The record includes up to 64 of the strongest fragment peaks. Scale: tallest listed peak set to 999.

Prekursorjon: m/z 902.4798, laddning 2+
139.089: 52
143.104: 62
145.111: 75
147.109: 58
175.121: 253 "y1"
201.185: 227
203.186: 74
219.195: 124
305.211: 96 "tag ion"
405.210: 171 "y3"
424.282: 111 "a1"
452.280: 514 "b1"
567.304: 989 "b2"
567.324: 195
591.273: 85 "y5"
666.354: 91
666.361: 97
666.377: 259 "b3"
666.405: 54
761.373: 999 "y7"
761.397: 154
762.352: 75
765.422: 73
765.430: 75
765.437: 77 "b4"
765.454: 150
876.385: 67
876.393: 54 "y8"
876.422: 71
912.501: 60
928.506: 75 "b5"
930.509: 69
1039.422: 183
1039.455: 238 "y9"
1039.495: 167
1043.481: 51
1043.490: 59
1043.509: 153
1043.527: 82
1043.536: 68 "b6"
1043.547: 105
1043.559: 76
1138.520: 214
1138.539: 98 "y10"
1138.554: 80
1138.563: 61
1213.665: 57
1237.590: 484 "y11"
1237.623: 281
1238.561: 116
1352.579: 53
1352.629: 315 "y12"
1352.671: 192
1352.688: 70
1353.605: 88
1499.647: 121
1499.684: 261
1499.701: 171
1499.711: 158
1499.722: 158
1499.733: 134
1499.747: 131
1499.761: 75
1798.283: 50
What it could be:
* (itraq8)-FDVVYDAVGETER - 99%
Mass error: +25.3 ppm
Share of listed intensity explained: 48%
Cleavages seen: 9 of 12
Precursor neutral mass: 1802.945 Da
Order taken from the database: A7-V8, G9-E10, T11-E12

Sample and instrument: Species sampled: Arachis hypogaea. The protein sample was treated with trypsin for digestion. Data acquired on TripleTOF 5600.